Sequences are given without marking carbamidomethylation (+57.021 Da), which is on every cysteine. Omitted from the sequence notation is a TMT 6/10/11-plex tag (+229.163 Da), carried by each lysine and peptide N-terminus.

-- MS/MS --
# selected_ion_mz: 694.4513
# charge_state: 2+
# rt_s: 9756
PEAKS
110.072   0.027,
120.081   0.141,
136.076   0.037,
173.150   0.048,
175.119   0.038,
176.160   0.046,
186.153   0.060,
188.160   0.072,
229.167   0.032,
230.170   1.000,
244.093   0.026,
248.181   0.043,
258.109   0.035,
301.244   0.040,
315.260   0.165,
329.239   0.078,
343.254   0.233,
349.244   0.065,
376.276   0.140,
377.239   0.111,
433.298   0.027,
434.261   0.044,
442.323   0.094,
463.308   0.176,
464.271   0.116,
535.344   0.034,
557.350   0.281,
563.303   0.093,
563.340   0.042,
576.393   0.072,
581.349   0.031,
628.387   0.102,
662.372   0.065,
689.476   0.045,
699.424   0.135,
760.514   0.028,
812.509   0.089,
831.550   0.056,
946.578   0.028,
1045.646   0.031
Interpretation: IVDAALISK
Assignment confidence: firm
Molecular formula: C58[13C]8H116N12[15N]2O17 | Theoretical neutral mass: 1386.8852 Da | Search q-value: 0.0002 | Protein: G10 protein (EMIHUDRAFT_436284, R1EA54) | Neutral mass: 1386.888 Da | Order not shown by the fragments: none
Assignments:
| m/z | ion |
|---|---|
| 230.170 | tag ion |
| 258.109 | internal-DAA |
| 315.260 | a1 |
| 343.254 | b1 |
| 376.276 | y1 |
| 442.323 | b2 |
| 463.308 | y2 |
| 557.350 | b3 |
| 576.393 | y3 |
| 628.387 | b4 |
| 689.476 | y4 |
| 699.424 | b5 |
| 760.514 | y5 |
| 812.509 | b6 |
| 831.550 | y6 |
| 946.578 | y7 |
| 1045.646 | y8 |

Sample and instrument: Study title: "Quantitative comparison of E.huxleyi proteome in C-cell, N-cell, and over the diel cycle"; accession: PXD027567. Sample origin: Emiliania huxleyi. The protease used was trypsin. Instrument: Q Exactive HF; fragmentation: HCD.